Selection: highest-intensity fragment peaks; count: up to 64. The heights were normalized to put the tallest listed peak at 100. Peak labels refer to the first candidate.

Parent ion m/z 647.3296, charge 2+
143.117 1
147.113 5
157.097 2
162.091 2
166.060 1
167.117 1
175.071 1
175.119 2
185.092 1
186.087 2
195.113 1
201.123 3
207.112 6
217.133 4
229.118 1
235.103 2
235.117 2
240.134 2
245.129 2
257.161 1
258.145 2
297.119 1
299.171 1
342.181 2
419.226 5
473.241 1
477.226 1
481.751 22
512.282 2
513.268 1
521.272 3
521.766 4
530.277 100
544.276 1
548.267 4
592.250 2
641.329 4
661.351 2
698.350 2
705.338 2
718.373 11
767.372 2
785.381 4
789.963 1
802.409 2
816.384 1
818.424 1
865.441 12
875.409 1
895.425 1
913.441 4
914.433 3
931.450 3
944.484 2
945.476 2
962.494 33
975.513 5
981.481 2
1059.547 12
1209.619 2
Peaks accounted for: 147.113 = y1, 157.097 = int. SP-CO, 167.117 = int. PP-CO, 185.092 = int. SP, 195.113 = int. PP, 207.112 = a2, 217.133 = int. PF-CO, 245.129 = int. PF, 257.161 = y2-H2O, 258.145 = y2-NH3, 342.181 = int. PPF, 419.226 = y4, 473.241 = y9-NH3^2, 481.751 = y9^2, 521.272 = y10-H2O^2, 521.766 = y10-NH3^2, 530.277 = y10^2, 544.276 = int. PFGLE, 548.267 = y5, 641.329 = int. PPFGLE, 661.351 = y6, 718.373 = y7, 865.441 = y8, 914.433 = b9-H2O, 944.484 = y9-H2O, 945.476 = y9-NH3, 962.494 = y9, 1059.547 = y10
Assignment: FSPPFGLEGSQK
Conf.: 0.99
Runners-up: none found
Calculated monoisotopic mass: 1292.6401 Da
Mass error: +3.5 ppm
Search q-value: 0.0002
Taxon: Arabidopsis thaliana
Neutral mass: 1292.645 Da
Order not shown by the fragments: F1-S2, G9-Q11

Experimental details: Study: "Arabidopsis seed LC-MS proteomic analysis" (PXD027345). Source organism: Arabidopsis thaliana. Sample details: strain: Columbia-0; material: germinating seeds; genotype: wild type; extract: total protein, chloroform/methanol precipitation, tryptic digest. Peptides were produced with trypsin as the protease. Acquisition details: instrument Q Exactive HF, fragmentation HCD.